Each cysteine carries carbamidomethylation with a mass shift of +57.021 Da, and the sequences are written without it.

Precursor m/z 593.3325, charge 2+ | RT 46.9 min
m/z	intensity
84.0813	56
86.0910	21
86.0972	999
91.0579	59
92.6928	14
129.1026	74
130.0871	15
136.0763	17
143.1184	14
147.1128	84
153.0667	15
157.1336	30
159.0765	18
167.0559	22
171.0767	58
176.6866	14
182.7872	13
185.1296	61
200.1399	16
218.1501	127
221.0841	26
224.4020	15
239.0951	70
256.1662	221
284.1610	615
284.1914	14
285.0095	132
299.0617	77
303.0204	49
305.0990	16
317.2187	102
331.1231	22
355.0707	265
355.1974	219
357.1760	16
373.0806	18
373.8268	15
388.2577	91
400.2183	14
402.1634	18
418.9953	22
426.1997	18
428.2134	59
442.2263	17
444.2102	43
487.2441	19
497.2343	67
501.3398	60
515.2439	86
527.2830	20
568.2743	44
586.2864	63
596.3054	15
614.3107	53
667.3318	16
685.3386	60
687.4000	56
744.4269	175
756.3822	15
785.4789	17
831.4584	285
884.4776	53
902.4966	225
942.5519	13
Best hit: [+27.9949]-AALASGGELAVAK
Confidence: 0.90
Mods: formylation on the N-terminus; Monoisotopic mass: 1184.6401 Da; Explained intensity: 71%; Cleavages seen: 10 of 12; Taxon: Sordaria macrospora; Order not fixed by the main ion series: A1-A2, G7-E8
Fragment ions: y1 = 147.11, y2 = 218.15, y3 = 317.22, y4 = 388.26, y5 = 501.34, y7 = 687.40, y8 = 744.43, y9 = 831.46, y10 = 902.50, b2 = 171.08, b3 = 284.16, b4 = 355.20, b5 = 442.23, y1-18 = 129.10, y1-17 = 130.09, y2-18 = 200.14, y10-18 = 884.48, b2-18 = 153.07, a3 = 256.17, internal AL-28 = 157.13, internal AS = 159.08, internal AL = 185.13, internal SGGE = 331.12, internal GGEL = 357.18, Imm-K-17 = 84.08, Imm-L/I = 86.10

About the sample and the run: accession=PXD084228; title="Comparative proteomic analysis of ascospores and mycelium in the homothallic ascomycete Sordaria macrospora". Species of origin: Sordaria macrospora. The sample was digested using trypsin. For these measurements the instrument was Q Exactive HF and fragmentation was done by HCD.